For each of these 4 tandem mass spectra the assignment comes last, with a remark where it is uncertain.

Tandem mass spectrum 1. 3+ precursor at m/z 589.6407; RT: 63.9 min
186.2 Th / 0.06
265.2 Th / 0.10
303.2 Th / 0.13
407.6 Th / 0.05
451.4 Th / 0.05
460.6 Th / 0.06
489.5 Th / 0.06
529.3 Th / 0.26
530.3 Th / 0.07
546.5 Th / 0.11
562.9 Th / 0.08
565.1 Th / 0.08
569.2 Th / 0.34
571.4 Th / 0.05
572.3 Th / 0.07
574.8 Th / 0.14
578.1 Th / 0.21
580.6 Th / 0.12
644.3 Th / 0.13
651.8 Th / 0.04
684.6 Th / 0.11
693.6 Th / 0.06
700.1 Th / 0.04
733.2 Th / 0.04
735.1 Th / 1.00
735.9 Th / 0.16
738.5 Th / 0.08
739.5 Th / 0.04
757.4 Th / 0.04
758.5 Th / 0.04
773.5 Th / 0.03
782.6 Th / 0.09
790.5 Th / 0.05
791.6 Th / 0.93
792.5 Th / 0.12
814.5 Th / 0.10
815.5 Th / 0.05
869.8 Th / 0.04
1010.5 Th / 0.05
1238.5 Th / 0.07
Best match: (+57.02)-KLTFENYGLDPEKR
Estimated confidence: leaning
Lower-ranked matches: K(+57.02)LTFENYGLDPEKR [doubtful]
The doubt is over which residue is modified.
Fragment ions (best match):
* 186.2 = b1
* 265.2 = y4(2+) or b4-H2O(2+)
* 303.2 = y2
* 489.5 = y8(2+)
* 529.3 = y4
* 546.5 = y9(2+)
* 644.3 = y5
* 684.6 = y11(2+)
* 735.1 = y12(2+)
* 757.4 = y6
* 773.5 = b6-NH3
* 782.6 = y13-H2O(2+)
* 790.5 = b6
* 791.6 = y13(2+)
* 814.5 = y7
* 815.5 = y7+i
* 1010.5 = b8
* 1238.5 = b10

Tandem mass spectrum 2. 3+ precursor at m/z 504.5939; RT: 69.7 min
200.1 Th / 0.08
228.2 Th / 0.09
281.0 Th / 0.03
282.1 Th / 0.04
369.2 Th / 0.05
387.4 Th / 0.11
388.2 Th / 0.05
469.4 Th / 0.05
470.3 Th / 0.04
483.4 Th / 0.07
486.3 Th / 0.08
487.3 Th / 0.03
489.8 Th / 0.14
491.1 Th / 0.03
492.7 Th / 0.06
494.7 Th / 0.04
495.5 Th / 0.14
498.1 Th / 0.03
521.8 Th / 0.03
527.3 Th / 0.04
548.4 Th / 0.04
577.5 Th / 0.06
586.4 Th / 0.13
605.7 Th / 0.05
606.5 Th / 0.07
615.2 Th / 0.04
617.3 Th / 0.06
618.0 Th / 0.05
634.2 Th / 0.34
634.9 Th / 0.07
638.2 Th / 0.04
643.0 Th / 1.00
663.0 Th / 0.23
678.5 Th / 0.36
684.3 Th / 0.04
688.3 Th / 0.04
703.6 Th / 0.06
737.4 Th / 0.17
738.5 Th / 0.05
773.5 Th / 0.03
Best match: (+57.02)-VAIEM(+15.99)ASPLGWHK
Estimated confidence: fairly confident
Lower-ranked matches: none found
Fragment ions:
* 200.1 = a2
* 228.2 = b2
* 527.3 = y4
* 586.4 = y10(2+)
* 617.3 = b5
* 643.0 = y11(2+)
* 678.5 = y12(2+)
* 688.3 = b6
* 737.4 = y6
* 738.5 = y6+i

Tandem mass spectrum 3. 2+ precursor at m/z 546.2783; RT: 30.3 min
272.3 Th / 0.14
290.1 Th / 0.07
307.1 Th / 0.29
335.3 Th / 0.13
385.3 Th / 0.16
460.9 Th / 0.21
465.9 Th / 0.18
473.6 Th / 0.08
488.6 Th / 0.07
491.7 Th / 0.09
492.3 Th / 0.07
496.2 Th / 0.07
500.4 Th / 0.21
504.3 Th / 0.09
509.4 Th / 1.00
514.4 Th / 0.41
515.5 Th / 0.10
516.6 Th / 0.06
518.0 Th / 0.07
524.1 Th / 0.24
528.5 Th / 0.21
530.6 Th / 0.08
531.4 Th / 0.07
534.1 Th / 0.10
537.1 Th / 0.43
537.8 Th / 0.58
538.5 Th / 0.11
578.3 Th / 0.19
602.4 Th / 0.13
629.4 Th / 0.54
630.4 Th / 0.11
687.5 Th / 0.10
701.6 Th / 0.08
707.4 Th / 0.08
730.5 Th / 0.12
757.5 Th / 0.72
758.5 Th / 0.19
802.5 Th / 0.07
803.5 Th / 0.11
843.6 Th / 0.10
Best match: (+57.02)-NYKDELPR
Estimated confidence: fairly confident
Lower-ranked matches: none found
Fragment ions:
* 272.3 = y2
* 335.3 = b2
* 385.3 = y3
* 460.9 = y7(2+)
* 514.4 = y4
* 515.5 = y4+i
* 537.1 = precursor-H2O(2+)
* 578.3 = b4
* 629.4 = y5
* 630.4 = y5+i
* 707.4 = b5
* 757.5 = y6
* 758.5 = y6+i
* 802.5 = b6-H2O
* 803.5 = b6-NH3

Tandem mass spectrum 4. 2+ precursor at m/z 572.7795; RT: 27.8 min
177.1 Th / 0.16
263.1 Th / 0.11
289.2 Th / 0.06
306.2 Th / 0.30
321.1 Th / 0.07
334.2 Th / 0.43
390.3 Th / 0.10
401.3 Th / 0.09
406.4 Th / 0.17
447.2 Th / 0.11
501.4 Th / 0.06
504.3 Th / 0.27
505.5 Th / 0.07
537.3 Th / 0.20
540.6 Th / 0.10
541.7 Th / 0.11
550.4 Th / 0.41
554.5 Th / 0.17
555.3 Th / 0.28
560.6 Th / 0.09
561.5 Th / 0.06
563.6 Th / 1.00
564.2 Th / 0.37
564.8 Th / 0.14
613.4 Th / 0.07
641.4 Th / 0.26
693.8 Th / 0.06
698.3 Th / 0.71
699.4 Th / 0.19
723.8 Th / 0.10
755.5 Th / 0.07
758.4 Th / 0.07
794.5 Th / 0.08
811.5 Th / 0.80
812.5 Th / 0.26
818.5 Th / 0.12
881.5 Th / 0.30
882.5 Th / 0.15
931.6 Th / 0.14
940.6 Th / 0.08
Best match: (+57.02)-FELGHNGASR
Estimated confidence: leaning
Lower-ranked matches: FE(+57.02)LGHNGASR [doubtful]
The doubt is over which residue is modified.
Fragment ions (best match):
* 177.1 = a1
* 306.2 = a2
* 334.2 = b2
* 390.3 = y4
* 406.4 = y8(2+)
* 447.2 = b3
* 504.3 = b4 or y5
* 563.6 = precursor-H2O(2+)
* 613.4 = a5
* 641.4 = y6 or b5
* 698.3 = y7
* 699.4 = y7+i
* 755.5 = b6
* 794.5 = b7-H2O or y8-NH3
* 811.5 = y8
* 812.5 = b7
* 940.6 = y9

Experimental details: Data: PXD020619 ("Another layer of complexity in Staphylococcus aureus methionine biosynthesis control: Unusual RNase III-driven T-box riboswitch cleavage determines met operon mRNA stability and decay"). The sample material stems from Staphylococcus aureus subsp. aureus str. Newman. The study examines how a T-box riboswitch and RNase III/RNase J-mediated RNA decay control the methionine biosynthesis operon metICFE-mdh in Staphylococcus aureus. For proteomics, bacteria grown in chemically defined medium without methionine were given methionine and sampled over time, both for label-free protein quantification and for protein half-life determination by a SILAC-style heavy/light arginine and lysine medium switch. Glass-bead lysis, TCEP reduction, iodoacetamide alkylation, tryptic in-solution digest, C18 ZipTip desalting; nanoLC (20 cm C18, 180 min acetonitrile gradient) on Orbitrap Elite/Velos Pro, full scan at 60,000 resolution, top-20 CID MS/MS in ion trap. Peptides were generated by digestion with trypsin. The method of fragmentation was CID. Fragment tolerance: 0.5 m/z.